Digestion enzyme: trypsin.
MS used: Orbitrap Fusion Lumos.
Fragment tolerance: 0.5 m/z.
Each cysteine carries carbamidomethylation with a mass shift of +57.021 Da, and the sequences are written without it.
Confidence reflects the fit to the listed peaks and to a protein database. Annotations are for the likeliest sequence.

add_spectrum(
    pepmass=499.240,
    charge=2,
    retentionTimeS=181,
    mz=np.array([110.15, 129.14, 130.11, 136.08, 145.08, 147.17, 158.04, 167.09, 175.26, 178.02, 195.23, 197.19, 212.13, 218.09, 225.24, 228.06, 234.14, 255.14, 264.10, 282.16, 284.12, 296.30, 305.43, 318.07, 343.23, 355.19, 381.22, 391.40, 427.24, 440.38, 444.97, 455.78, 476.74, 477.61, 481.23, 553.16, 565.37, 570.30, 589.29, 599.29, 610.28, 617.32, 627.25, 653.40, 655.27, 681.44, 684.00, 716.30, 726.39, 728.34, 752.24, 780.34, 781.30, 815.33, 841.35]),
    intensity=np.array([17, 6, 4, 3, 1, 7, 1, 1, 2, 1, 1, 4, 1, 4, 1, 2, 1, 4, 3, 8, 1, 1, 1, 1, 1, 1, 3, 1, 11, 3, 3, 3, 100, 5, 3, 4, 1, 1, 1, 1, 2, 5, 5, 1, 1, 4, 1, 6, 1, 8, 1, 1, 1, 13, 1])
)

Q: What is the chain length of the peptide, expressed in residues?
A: Number of residues: 9.

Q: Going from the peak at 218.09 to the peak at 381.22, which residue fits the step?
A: Gap: 163.13 | Match: tyrosine (Y) | Residue mass: 163.06

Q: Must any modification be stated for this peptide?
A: The answer is no.

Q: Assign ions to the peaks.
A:
147.17  y_1 +K
218.09  y_2 +A
381.22  y_3 +Y
553.16  y_5 +TA
716.30  y_6 +Y
455.78  y_8^2 +GH
282.16  b_3 +SGH
444.97  b_4 +Y
617.32  b_6 +TA
129.14  y_1-18
264.10  b_3-18
427.24  b_4-18 or y_7^2
110.15  Imm-H
136.08  Imm-Y

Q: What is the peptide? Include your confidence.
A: SGHYTAYAK (99%)

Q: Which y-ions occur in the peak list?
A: y1, y2, y3, y5, y6 and y8.

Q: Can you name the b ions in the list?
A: b3, b4 and b6.

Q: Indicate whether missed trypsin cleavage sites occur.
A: The peptide contains none.